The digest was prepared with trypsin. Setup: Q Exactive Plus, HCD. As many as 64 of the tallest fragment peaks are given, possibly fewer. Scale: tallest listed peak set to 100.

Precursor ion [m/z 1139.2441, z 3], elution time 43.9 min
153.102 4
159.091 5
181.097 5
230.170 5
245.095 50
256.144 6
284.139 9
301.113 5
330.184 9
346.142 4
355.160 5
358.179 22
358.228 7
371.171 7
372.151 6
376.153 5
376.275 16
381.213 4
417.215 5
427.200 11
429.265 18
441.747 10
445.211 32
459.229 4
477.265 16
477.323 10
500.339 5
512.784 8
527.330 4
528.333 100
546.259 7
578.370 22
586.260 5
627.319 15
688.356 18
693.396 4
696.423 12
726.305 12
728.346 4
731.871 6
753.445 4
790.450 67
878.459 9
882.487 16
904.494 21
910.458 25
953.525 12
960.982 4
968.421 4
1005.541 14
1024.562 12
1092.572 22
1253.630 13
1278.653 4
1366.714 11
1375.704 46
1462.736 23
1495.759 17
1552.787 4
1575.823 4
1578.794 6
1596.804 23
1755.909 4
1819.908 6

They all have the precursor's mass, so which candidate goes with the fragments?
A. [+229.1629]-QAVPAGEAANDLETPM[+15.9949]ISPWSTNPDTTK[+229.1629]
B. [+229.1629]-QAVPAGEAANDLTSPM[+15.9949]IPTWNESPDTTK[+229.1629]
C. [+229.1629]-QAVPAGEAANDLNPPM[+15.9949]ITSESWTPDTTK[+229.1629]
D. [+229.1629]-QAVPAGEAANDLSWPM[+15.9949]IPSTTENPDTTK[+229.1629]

A
b and y ions that find a matching peak: 29 for A, 15 for B, 15 for C and 16 for D.

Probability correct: 0.99
Fragment annotation: y1 +K[+229.1629] at 376.275, y2 +T at 477.323, y3 +T at 578.370, y4 +D at 693.396, y5 +P at 790.450, y6 +N at 904.494, y7 +T at 1005.541, y8 +S at 1092.572, y9 +W at 1278.653, y10 +P at 1375.704, y10 2+ at 688.356, y11 +S at 1462.736, y11 2+ at 731.871, y12 +I at 1575.823, y14 +PM[+15.9949] at 1819.908, y14 2+ at 910.458, y15 2+ +T at 960.982, b1 +[+229.1629]-Q at 358.228, b2 +A at 429.265, b3 +V at 528.333, b5 +PA at 696.423, b6 +G at 753.445, b7 +E at 882.487, b8 +A at 953.525, b9 +A at 1024.562, b11 +ND at 1253.630, b12 +L at 1366.714, b13 +E at 1495.759, b14 +T at 1596.804, y14-CH4SO at 1755.909, y14-CH4SO 2+ at 878.459, b14-H2O at 1578.794, a3 at 500.339, internal PM[+15.9949] at 245.095, internal PW-CO at 256.144, internal PW at 284.139, internal AND at 301.113, internal TPM[+15.9949] at 346.142, internal PAGE at 355.160, internal PM[+15.9949]I at 358.179, internal SPW at 371.171, internal AAND at 372.151, internal PM[+15.9949]IS at 445.211, internal TPM[+15.9949]I at 459.229, internal PWSTN at 586.260, internal PM[+15.9949]ISPW at 728.346, imm. W at 159.091, whole tag at 230.170